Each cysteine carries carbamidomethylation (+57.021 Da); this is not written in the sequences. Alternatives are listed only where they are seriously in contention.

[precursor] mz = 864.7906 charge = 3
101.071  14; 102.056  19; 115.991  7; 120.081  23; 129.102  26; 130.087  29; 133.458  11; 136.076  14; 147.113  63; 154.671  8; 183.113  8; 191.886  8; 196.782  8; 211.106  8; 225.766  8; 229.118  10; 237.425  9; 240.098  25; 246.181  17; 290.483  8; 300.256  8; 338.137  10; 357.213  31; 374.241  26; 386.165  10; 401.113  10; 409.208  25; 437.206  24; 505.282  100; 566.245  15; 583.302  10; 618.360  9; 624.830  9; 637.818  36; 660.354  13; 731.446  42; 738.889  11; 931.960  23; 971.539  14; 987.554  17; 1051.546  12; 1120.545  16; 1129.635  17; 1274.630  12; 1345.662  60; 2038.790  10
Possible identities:
1. [Gln->pyro-Glu]-QPEVESKPIEATALEQQLLMQVK (prob. 99%)
Modifications: cyclisation to pyroglutamate on the N-terminus; Chemical formula: C114H190N28O38S; Precursor mass error: -0.6 ppm; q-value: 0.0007; Protein's organism: Trypanosoma brucei; Precursor neutral mass: 2591.350 Da; Order not shown by the fragments: Q1-E3, S6-E10, A11-L14
Explained peaks: 101.071: imm. Q, 102.056: imm. E, 129.102: y1-H2O, 130.087: y1-NH3, 147.113: y1, 211.106: int EV-H2O, 229.118: int EV, 246.181: y2, 338.137: b3, 357.213: y3-NH3, 374.241: y3, 386.165: int EQQ, 409.208: a4, 437.206: b4, 505.282: y4, 566.245: b5, 618.360: y5, 637.818: b12-H2O^2+, 731.446: y6, 738.889: b14^2+, 987.554: y8, 1120.545: b10, 1274.630: b12-H2O, 1345.662: b13-H2O

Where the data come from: The sample was taken from Trypanosoma brucei. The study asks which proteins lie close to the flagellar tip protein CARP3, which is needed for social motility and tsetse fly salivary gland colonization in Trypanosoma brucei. Enzyme: trypsin. The instrument used was Q Exactive. Fragment peaks have been charge-reduced to 1+ wherever their charge could be determined.